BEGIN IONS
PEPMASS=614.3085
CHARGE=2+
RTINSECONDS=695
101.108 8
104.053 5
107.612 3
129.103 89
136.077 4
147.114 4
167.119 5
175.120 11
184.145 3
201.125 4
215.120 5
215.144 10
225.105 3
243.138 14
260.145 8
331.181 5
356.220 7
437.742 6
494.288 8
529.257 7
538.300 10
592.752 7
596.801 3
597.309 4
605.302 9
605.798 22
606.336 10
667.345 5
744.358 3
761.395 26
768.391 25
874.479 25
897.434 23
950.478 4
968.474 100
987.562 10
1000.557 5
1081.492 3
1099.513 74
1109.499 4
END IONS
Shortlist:
- KMAETESYLR - 0.99
Modified residues: none
Chemical formula: C52H86N14O18S
Theoretical neutral mass: 1226.5965 Da
Error: +4.8 ppm
Bonds covered: 7 of 9
Protein's organism: Acididesulfobacillus acetoxydans
Residues whose order the peaks leave open: S7-L9
Peak labels: 968.474: y8 | 1099.513: y9 | 768.391: y6 | 897.434: y7 | 605.798: prec-NH3^2 | 175.120: y1 | 538.300: y4 | 605.302: prec-H2O^2 | 101.108: a1 | 260.145: b2 | 667.345: y5 | 331.181: b3 | 104.053: imm(M) | 136.077: imm(Y) | 1081.492: y9-H2O

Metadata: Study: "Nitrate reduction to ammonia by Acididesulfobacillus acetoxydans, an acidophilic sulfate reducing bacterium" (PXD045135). In terms of species, the sample is from Acididesulfobacillus acetoxydans. The sample: strain: DSM 29876; material: cells; medium: anoxic basal medium with glycerol and yeast extract; time: mid-exponential phase; treatment: nitrate as electron acceptor (20 mM nitrate). The digestion used trypsin. Which instrument and fragmentation? Orbitrap Exploris 480 and HCD.